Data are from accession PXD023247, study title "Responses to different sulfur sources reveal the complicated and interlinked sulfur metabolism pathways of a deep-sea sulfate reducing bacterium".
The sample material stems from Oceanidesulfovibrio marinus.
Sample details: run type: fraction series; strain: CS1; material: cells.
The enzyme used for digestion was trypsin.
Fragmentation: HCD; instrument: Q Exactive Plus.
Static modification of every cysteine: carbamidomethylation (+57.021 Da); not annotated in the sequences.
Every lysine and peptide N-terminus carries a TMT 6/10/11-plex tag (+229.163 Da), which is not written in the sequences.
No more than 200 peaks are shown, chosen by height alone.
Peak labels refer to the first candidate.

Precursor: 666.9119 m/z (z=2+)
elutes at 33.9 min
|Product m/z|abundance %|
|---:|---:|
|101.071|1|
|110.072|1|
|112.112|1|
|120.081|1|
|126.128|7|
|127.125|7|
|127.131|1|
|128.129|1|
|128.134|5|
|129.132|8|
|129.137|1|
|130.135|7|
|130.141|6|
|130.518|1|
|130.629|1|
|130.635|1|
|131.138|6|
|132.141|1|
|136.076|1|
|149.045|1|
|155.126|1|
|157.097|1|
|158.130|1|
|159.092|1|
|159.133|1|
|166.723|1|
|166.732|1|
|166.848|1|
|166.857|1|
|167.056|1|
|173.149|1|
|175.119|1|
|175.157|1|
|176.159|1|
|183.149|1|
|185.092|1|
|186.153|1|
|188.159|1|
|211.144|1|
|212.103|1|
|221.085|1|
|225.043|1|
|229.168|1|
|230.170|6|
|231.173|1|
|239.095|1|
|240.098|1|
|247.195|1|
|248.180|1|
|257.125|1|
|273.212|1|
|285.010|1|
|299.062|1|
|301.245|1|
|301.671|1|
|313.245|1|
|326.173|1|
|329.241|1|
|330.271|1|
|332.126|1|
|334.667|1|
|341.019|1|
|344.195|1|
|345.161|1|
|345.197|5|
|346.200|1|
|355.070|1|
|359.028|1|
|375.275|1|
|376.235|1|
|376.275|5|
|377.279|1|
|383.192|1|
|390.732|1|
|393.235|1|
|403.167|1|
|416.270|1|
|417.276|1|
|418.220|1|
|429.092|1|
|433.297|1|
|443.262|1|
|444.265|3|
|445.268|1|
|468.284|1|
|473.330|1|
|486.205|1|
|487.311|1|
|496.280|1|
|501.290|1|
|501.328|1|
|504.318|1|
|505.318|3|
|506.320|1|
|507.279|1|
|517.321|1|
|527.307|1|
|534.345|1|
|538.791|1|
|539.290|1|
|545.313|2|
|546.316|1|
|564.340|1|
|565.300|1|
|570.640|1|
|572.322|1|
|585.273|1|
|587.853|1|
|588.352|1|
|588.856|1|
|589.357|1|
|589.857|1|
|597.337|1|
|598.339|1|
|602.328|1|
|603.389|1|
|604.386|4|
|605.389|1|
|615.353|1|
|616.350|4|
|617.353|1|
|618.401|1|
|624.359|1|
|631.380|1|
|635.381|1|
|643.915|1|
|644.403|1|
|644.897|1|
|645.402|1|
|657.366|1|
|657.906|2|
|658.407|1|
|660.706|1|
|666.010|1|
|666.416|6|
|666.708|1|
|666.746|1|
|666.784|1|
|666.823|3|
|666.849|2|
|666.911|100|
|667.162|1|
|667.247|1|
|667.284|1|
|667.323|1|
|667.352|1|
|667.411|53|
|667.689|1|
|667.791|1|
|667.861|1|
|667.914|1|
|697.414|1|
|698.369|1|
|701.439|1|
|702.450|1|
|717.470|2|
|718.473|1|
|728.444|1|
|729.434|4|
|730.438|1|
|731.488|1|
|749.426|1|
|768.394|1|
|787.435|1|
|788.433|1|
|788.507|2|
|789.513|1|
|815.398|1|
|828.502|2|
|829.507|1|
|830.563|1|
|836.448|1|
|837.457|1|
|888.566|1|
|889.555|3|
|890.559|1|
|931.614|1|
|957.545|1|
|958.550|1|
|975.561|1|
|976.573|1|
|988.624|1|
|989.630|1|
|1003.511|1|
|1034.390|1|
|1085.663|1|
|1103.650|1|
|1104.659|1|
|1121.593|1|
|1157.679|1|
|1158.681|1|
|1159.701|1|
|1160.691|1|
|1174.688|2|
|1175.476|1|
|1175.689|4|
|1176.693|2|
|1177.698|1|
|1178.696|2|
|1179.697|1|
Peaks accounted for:
precursor 2+: 666.91
reporter: 129.13
reporter: 126.13
reporter: 127.13
reporter: 130.14
whole tag: 230.17
reporter: 131.14
reporter: 130.14
b1: 345.20
y1: 376.28
reporter: 128.13
b5: 729.43
y3: 604.39
b4: 616.35
y2: 505.32
b2: 444.27
y6: 889.56
b3: 545.31
y4: 717.47
b6: 828.50
y5: 788.51
precursor-H2O 2+: 657.91
b7: 957.55
a2: 416.27
y7: 988.62
b5 M+1: 730.44
y6 M+1: 890.56
y3 M+1: 605.39
precursor-H2O 2+ M+1: 658.41
b6 M+1: 829.51
y4 M+1: 718.47
y7 M+1: 989.63
b4 M+1: 617.35
a5: 701.44
a4: 588.35
reporter: 128.13
b7 M+1: 958.55
b3 M+1: 546.32
b2 M+1: 445.27
y5 M+1: 789.51
reporter: 127.13
b4-H2O: 598.34
b1 M+1: 346.20
reporter: 129.14
y2 M+1: 506.32
y1 M+1: 377.28
whole tag M+1: 231.17
a3: 517.32
y2-H2O: 487.31
b3-H2O: 527.31
reporter M+1: 132.14
a2 M+1: 417.28
a4 M+1: 589.36
Candidates:
- DVTAIVEK	high, 99%
Molecular formula: C54[13C]8H107N11[15N]2O18 | Error: +2.0 ppm | Explained intensity: 65% | Backbone bonds with an ion: 7 of 7 | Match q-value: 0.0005 | Order not fixed by the main ion series: none